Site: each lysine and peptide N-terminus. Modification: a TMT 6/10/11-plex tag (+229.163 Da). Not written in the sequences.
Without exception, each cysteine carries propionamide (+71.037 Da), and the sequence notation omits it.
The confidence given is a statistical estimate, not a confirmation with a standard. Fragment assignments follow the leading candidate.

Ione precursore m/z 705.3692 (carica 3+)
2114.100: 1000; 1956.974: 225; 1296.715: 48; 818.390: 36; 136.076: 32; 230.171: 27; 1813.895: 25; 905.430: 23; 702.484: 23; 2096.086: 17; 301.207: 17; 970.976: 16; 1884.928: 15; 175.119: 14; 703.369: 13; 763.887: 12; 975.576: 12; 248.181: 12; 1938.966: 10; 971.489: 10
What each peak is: y1 = 175.119, y4 = 702.484, y7 = 975.576, y10 = 1296.715, y12++ = 763.887, y14 = 1813.895, b1 = 301.207, b4 = 703.369, b5 = 818.390, b6 = 905.430, parent = 2114.100, immonium Y = 136.076, intact tag = 230.171
Possible peptides: {"ACLDDSYASGEGLKR": "confident, 99%"}
PTMs: only the fixed ones
Chemical formula: C84[13C]8H150N22[15N]2O30S
Monoisotopic mass: 2113.0879 Da
Error: -1.0 ppm
Share of listed intensity explained: 81%
Backbone bonds with an ion: 8 of 14
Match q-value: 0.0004
Source protein: IQ motif and SEC7 domain-containing protein 1 (Iqsec1, Q8R0S2)
Neutral mass: 2113.086 Da

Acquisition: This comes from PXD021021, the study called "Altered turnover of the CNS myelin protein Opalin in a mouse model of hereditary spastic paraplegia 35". Species of origin: Mus musculus. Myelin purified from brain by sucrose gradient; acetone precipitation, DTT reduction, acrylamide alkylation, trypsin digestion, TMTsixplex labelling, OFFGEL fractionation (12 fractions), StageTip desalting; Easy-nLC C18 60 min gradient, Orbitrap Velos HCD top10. The sample: material: brain myelin; mixed conditions: wild type and FA2H knockout at 6, 13 and 17 months. The enzyme used for digestion was trypsin. Note that the instrument was LTQ Orbitrap Velos. Note that fragments of known charge are reported as if singly charged.